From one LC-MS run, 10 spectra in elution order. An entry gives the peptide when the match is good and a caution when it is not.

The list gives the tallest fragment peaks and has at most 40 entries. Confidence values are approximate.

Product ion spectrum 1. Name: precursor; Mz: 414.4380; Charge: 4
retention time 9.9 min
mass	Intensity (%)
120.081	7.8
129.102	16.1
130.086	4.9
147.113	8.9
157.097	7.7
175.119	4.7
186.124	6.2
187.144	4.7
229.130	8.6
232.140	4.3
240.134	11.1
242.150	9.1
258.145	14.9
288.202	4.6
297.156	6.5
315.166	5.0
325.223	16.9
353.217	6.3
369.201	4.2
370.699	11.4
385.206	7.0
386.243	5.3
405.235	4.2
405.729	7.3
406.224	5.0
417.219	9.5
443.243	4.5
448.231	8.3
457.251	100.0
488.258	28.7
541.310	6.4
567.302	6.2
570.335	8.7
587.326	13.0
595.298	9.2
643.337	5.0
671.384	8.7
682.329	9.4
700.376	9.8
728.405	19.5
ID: KKYMDEDNDFHGR
Confidence: 90%
Other candidates: none
Modified residues: none
Chemical formula: C70H103N21O24S
Matched intensity: 8%
Annotated peaks: immonium F (120.081), b2++ (129.102), y1 (175.119), y2 (232.140), y3 (369.201)
Further peaks fit a co-eluting peptide: VGTIPANR, 2+, precursor 414.24. Ions: b2 (157.097), b3 (258.145), y4 (457.251), y5 (570.335), y6 (671.384), y7 (728.405)

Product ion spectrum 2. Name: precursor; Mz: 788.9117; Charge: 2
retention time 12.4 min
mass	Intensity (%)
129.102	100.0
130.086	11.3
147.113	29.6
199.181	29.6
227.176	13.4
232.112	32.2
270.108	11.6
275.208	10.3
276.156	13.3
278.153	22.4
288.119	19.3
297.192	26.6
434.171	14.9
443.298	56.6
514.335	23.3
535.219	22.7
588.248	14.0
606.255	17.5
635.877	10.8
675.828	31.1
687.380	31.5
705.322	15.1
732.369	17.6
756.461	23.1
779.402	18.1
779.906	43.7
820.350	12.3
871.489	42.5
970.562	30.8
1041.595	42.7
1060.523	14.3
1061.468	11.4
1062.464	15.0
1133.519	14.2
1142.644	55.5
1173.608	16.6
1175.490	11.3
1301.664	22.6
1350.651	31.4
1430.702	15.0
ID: LLSGTESRSEIQEK
Confidence: 90%
Other candidates: none
Modified residues: none
Chemical formula: C65H113N19O26
Matched intensity: 42%
Annotated peaks: y1-H2O (129.102), y1-NH3 (130.086), y1 (147.113), a2 (199.181), b2 (227.176), internal GTE-H2O (270.108), y2 (276.156), internal GTE (288.119), y12++ (675.828), y13++ (732.369), precursor-H2O++ (779.906), b10 (1060.523), b11 (1173.608), b12 (1301.664), y12 (1350.651), b13 (1430.702)

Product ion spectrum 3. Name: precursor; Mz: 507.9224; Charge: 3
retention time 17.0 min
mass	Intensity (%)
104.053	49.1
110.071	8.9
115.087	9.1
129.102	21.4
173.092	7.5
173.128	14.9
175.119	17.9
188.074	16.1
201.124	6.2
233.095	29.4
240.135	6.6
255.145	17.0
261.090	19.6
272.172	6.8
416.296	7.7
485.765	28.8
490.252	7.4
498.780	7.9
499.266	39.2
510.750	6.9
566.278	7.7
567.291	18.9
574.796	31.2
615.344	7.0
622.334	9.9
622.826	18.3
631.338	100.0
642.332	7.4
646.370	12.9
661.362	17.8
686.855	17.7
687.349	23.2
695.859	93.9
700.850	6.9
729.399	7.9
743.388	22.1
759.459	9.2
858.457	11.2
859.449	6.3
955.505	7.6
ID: MEISRENMDRLK
Confidence: 90%
Other candidates: none
Modified residues: none
Chemical formula: C61H108N20O21S2
Matched intensity: 59%
Annotated peaks: immonium M (104.053), y1-H2O (129.102), internal IS-CO (173.128), internal IS (201.124), a2 (233.095), b2 (261.090), y3 (416.296), y9-NH3++ (566.278), y9++ (574.796), y10-H2O++ (622.334), y10-NH3++ (622.826), y10++ (631.338), y11-H2O++ (686.855), y11-NH3++ (687.349), y11++ (695.859)

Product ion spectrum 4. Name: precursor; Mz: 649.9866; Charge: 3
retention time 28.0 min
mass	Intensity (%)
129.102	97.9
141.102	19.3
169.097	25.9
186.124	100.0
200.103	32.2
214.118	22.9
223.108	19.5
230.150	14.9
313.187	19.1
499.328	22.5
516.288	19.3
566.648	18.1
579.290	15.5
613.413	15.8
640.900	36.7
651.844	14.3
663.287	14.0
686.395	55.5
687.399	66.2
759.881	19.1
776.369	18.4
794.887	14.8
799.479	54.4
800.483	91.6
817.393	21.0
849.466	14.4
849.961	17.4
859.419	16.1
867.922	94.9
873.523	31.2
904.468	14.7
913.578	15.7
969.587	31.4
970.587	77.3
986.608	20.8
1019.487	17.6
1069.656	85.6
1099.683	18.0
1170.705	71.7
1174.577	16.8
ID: NVTDCLKEELERQKDQ
Confidence: 90%
Other candidates: none
Modified residues: none
Chemical formula: C79H134N24O31S
Matched intensity: 22%
Annotated peaks: a2 (186.124), b2 (214.118), y10++ (651.844), y12++ (759.881), y13++ (817.393), y14-NH3++ (859.419), y14++ (867.922), y9 (1174.577)
Further peaks fit a co-eluting peptide: KTVGIIGLGNIGR, 2+, precursor 649.40. Ions: b2 (230.150), y5 (516.288), y7 (686.395), y8 (799.479), y10 (969.587)

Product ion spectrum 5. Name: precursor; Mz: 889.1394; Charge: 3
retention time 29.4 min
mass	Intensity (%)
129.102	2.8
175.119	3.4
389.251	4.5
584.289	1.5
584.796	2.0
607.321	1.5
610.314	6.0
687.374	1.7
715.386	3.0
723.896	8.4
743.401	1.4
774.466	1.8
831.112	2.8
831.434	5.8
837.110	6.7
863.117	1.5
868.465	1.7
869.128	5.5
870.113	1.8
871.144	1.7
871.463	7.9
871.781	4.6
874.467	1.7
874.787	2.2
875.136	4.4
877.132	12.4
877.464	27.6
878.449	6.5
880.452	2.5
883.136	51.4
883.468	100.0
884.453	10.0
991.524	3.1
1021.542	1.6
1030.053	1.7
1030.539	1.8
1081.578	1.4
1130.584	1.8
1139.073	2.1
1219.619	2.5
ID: QHLLDLRDRALDNMSGVARDTLR
Confidence: 90%
Other candidates: none
Modified residues: none
Chemical formula: C110H189N39O36S
Matched intensity: 61%
Annotated peaks: y1 (175.119), y3 (389.251), b5 (607.321), y11++ (610.314), b12-NH3++ (715.386), b12++ (723.896), precursor-H2O+++ (883.136), precursor-NH3+++ (883.468), b8 (991.524), y18-NH3++ (1021.542), y18++ (1030.053), b19++ (1081.578), b20++ (1139.073), y11 (1219.619)

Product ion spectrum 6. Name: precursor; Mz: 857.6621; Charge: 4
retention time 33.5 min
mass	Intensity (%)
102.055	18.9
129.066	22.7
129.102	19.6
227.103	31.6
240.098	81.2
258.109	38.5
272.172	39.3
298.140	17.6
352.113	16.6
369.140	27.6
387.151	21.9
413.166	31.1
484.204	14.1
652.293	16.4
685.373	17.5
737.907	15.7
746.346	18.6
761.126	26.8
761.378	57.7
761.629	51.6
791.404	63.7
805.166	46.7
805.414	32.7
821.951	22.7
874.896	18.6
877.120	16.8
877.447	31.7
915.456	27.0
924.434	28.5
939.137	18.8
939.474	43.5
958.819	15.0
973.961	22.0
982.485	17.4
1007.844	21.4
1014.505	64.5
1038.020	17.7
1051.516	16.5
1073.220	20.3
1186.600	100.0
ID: EQEPEADASVPSIKVVQEGAADFSEDAAREPR
Confidence: 90%
Other candidates: none
Modified residues: none
Chemical formula: C144H227N41O56
Matched intensity: 77%
Annotated peaks: a1 (102.055), internal GA (129.066), internal EP (227.103), b2-H2O (240.098), b2 (258.109), y2 (272.172), internal PEA (298.140), b3-H2O (369.140), b3 (387.151), internal PEAD (413.166), b4 (484.204), y14++ (746.346), y29++++ (761.126), y29++++ iso1 (761.378), y29++++ iso2 (761.629), y22+++ (791.404), y16++ (874.896), y25+++ (877.120), y25+++ iso1 (877.447), y26+++ (915.456), y17++ (924.434), y27+++ (939.137), y27+++ iso1 (939.474), y18++ (973.961), y29+++ (1014.505), y19++ (1038.020), y22++ (1186.600)

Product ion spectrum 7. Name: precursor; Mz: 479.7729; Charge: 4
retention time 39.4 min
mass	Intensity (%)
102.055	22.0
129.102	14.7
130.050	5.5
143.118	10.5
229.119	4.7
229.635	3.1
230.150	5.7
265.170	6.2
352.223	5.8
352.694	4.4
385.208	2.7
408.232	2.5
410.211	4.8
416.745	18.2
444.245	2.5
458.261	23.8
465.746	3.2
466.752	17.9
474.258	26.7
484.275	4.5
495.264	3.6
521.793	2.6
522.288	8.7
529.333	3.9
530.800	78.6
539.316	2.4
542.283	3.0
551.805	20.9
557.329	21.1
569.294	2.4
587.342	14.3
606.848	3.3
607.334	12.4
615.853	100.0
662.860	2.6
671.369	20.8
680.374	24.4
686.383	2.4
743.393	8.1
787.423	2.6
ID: LKTKLDVEGILDEMRR
Confidence: 90%
Other candidates: none
Modified residues: none
Chemical formula: C82H146N24O26S
Matched intensity: 10%
Annotated peaks: immonium E (102.055), y6++ (410.211), y7++ (466.752), b9-NH3++ (484.275), y8++ (495.264), y13++ (787.423)

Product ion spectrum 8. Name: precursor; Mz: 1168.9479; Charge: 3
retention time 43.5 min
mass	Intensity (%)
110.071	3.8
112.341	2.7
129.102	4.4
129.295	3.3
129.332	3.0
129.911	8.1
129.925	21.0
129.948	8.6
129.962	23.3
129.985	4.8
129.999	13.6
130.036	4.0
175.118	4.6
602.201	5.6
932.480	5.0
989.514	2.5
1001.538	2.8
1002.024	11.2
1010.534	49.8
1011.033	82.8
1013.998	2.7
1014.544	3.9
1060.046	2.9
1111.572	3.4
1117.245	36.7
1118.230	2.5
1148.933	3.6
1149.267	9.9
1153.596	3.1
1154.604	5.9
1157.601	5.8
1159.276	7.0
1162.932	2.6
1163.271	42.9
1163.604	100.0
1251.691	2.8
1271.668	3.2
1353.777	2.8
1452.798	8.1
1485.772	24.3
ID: RVGGATYQVPLEVDPARSESLAMRWIVNYAR
Confidence: 60%
Other candidates: none
Annotated peaks: y1 (175.118), b9 (932.480), y17-H2O++ (1001.538), y17-NH3++ (1002.024), y17++ (1010.534), y17++ iso1 (1011.033), precursor-H2O+++ (1162.932), precursor-NH3+++ (1163.271), precursor-NH3+++ iso1 (1163.604), b12 (1271.668), b14 (1485.772)

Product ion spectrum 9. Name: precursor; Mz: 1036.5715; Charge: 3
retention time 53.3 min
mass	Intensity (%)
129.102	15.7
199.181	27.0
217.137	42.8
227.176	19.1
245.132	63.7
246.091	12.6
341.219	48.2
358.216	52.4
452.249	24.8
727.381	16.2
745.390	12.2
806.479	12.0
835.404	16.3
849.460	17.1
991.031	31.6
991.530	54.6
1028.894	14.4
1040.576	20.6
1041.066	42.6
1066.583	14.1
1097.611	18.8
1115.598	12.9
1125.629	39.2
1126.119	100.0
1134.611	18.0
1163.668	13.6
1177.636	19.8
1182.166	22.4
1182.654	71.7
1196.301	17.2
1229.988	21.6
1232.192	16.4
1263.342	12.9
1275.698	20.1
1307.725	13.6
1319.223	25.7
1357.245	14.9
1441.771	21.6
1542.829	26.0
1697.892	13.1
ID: IINMSSVIGLVGNIGQANYAASKAGLIGFTK
Confidence: 90%
Other candidates: none
Modified residues: none
Chemical formula: C139H231N37O41S
Matched intensity: 35%
Annotated peaks: y1-H2O (129.102), a2 (199.181), b2 (227.176), b3 (341.219), y4 (452.249), b7-H2O (727.381), b7 (745.390), y8 (806.479), y20++ (991.031), y20++ iso1 (991.530), y21++ (1040.576), y23++ (1125.629), y12 (1163.668), y24++ (1182.166), b28++ (1357.245)

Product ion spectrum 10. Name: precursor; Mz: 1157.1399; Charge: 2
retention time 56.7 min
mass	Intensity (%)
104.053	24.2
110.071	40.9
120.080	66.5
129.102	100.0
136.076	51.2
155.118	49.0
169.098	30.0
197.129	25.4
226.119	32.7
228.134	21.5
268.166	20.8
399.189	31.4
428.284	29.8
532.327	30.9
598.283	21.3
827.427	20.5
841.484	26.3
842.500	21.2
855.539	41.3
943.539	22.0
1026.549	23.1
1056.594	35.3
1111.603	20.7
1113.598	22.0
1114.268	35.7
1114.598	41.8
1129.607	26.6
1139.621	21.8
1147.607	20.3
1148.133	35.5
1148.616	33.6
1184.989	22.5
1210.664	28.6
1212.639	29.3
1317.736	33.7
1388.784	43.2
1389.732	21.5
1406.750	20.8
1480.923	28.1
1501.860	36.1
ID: MAPQAAELLANFITLAETPALK
Confidence: 90%
Other candidates: none
Modified residues: none
Chemical formula: C105H173N25O31S
Matched intensity: 37%
Annotated peaks: immonium M (104.053), immonium F (120.080), y1-H2O (129.102), internal AETP (399.189), y4 (428.284), y8 (842.500), y9 (943.539), precursor-H2O++ (1148.133), precursor-NH3++ (1148.616), y12 (1317.736), y13 (1388.784), y14 (1501.860)

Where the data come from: The sample analysed here came from Akkermansia muciniphila ATCC BAA-835. Conditions of this sample: strain: MucT (ATCC BAA-835); material: cells; medium: basal medium; treatment: vehicle control; time: 21 h. The digest was prepared with trypsin. Mass spectrometer Orbitrap Exploris 480, fragmentation HCD.